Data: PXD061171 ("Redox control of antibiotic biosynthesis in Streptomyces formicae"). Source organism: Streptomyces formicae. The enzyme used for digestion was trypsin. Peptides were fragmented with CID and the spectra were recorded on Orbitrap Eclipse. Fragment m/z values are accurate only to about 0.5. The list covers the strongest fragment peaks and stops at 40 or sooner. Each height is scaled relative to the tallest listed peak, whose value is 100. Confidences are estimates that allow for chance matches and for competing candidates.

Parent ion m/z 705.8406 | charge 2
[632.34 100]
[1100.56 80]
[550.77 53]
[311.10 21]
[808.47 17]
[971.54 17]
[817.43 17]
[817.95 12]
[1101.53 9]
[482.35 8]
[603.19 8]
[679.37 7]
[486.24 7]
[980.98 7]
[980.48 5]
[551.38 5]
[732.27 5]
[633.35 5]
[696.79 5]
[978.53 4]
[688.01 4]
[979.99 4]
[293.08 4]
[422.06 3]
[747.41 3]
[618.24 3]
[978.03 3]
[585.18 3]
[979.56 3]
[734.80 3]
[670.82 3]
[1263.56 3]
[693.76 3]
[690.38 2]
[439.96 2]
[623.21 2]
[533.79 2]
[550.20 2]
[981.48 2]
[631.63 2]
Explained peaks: b_6 = 1100.56, y_2 = 311.10, b_4 = 808.47, b_5 = 971.54, b_6 13C = 1101.53, y_4 = 603.19, b_3 = 679.37, y_5 = 732.27, prec-H2O 2+ = 696.79, y_2-H2O = 293.08, y_3-H2O = 422.06, y_4-H2O = 585.18, b_7 = 1263.56
Call: [+304.2071]-NLFEYEYE
Probability correct: 99%
Could also be: none
Mods: a TMTpro tag on the N-terminus
Mass error: -0.6 ppm
Share of listed intensity explained: 40%
Cleavages seen: 5 of 7
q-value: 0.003
From protein: Catalase-peroxidase (katG, A0A291Q0V3)
Neutral mass: 1409.667 Da